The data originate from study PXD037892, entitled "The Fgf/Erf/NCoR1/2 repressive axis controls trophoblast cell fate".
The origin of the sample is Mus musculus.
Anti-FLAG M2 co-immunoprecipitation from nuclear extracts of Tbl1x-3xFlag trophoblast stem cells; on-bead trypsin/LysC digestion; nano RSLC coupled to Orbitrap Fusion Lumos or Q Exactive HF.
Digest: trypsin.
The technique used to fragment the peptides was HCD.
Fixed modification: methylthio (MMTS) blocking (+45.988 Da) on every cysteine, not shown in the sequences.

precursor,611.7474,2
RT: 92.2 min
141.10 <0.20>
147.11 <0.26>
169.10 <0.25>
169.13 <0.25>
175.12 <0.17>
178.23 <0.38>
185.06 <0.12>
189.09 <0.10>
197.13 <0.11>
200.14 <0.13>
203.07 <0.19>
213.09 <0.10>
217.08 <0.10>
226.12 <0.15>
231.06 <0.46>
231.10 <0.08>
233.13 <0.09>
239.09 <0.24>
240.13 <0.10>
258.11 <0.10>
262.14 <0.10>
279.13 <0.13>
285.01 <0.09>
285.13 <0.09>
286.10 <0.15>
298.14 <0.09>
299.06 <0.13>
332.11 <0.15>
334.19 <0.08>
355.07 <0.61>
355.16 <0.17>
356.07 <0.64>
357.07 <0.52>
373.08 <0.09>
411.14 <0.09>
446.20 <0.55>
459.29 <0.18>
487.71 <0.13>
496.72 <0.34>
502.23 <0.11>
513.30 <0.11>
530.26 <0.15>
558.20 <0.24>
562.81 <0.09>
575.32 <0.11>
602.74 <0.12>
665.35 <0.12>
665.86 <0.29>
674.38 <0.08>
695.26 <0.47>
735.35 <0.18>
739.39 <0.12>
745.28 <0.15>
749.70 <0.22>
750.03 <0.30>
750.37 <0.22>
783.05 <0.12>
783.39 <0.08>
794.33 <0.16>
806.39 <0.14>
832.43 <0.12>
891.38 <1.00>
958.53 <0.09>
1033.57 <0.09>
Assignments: 147.11 (y1), 262.14 (y2), 411.14 (y3), 558.20 (y4), 695.26 (y5), 794.33 (y6), 891.38 (y7), 446.20 (y7²⁺), 496.72 (y8²⁺), 231.06 (b2), 332.11 (b3), 487.71 (y8-H2O²⁺), 203.07 (a2), 602.74 (precursor-H2O²⁺), 334.19 (PVH internal), 745.28 (PVHFCD internal)
Match: DDTPVHFCDK
ID confidence: almost certain, 99%
Modified residues: only the fixed ones | Precursor error: +0.7 ppm | Explained intensity: 35% | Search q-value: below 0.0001 | Taxon: Mus musculus